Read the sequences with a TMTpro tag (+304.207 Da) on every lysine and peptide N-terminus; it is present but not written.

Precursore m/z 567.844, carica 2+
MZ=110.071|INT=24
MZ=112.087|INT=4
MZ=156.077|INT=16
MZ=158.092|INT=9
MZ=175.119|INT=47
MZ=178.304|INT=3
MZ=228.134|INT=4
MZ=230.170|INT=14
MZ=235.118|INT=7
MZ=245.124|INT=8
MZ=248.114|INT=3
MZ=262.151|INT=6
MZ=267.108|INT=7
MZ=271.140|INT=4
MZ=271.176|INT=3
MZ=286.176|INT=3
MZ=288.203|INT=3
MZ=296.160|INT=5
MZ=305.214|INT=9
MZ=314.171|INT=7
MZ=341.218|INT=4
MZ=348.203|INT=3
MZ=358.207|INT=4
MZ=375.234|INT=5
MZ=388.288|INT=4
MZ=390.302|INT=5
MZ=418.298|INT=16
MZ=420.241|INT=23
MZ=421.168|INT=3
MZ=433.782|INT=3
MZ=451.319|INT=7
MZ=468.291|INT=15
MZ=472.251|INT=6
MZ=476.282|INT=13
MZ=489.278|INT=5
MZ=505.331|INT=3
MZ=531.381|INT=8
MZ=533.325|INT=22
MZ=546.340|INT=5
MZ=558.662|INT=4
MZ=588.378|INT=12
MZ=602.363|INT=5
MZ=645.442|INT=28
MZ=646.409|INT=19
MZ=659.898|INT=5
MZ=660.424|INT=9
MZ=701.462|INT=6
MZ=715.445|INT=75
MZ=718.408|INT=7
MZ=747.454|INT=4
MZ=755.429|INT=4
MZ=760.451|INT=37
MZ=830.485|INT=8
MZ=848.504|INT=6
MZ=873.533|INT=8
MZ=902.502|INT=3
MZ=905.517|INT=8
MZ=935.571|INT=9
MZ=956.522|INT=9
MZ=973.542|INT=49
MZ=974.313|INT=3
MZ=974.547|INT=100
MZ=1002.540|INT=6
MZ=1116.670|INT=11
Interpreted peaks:
715.445,y6
175.119,y1
760.451,b4
420.241,b1
533.325,b2
646.409,b3
305.214,intact tag
158.092,y1-NH3
245.124,y2-NH3
873.533,b5
472.251,y4-NH3
262.151,y2
602.363,y5
375.234,y3
489.278,y4
341.218,int. LLN
358.207,y3-NH3
112.087,imm. R-NH3
505.331,a2
Rank 1: DLLNLSR
Posterior probability: 0.99
Calculated mass: 1133.6729 Da | Bond coverage: 6 of 6 | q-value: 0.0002 | Protein match: Proline-serine-threonine phosphatase-interacting protein 2 (Pstpip2, Q99M15) | Protein positions: 55-61 | Taxon: Mus musculus | Measured neutral mass: 1133.673 Da | Order not shown by the fragments: none

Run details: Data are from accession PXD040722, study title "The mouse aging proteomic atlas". The sample was obtained from Mus musculus. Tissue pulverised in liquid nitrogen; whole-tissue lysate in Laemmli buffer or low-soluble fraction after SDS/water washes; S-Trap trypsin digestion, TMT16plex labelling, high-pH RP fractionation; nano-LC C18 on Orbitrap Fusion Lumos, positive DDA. Conditions of this sample: strain: C57BL/6J; genotype: wild type; mixed in run: ages 6, 15, 24 and 30 months. Protease: trypsin. The instrument was Orbitrap Fusion Lumos.